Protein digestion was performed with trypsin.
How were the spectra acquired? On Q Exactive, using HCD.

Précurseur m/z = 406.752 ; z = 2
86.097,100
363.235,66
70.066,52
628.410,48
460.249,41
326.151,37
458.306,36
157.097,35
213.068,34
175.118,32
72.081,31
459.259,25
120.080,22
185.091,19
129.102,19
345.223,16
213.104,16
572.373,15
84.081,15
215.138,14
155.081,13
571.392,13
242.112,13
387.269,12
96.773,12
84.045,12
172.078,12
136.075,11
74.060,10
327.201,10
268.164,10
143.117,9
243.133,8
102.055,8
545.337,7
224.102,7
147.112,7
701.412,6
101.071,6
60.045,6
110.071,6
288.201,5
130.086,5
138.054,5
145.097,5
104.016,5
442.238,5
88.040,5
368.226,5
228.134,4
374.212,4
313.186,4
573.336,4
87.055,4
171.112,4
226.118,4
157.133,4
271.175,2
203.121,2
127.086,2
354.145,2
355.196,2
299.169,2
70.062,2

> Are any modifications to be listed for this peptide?
Nope.

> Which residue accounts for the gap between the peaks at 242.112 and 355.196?
Here the gap is 113.084, a match for leucine or isoleucine (L/I) with its residue mass of 113.084.

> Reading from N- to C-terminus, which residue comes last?
R = arginine.

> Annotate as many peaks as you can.
60.045 is a1, 70.066 is imm. P, 72.081 is imm. V, 86.097 is imm. L/I, 127.086 is int. PG-CO, 143.117 is int. GL-CO, 155.081 is int. PG, 157.097 is a2, 171.112 is int. GL, 175.118 is y1, 185.091 is b2, 224.102 is b3-H2O, 242.112 is b3, 268.164 is int. PGL, 271.175 is y2-NH3, 288.201 is y2, 327.201 is a4, 355.196 is b4, 363.235 is y7²⁺, 387.269 is y3, 458.306 is y4, 571.392 is y5, 628.410 is y6

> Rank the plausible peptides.
SPGLAVLR
Chance of being right: 98%